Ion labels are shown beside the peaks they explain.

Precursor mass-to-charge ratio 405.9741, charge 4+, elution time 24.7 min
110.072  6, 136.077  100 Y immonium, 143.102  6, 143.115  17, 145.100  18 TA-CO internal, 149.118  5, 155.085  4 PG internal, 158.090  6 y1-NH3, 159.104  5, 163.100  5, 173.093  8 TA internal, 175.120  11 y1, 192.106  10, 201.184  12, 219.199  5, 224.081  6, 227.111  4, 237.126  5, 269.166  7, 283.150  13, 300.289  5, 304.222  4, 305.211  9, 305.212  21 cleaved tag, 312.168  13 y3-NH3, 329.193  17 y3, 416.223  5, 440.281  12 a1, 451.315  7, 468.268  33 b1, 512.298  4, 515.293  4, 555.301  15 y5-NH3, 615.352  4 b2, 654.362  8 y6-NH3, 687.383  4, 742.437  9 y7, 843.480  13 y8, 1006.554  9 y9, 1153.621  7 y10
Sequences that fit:
- (+304.21)-YFYTAVSRPGR [confident]
Modified residues: an iTRAQ 8-plex tag on the N-terminus
Molecular formula: C68[13C]7H113N20[15N]O19
Error: -3.3 ppm
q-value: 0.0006
Observed mass: 1619.867 Da

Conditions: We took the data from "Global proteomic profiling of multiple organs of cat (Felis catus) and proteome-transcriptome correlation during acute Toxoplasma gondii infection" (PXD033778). This one is from Felis catus. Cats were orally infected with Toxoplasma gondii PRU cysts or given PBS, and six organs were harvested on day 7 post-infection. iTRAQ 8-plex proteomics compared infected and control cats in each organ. Sample details: time: 7 days post-infection. Proteins were cut into peptides with trypsin. The data come from TripleTOF 5600.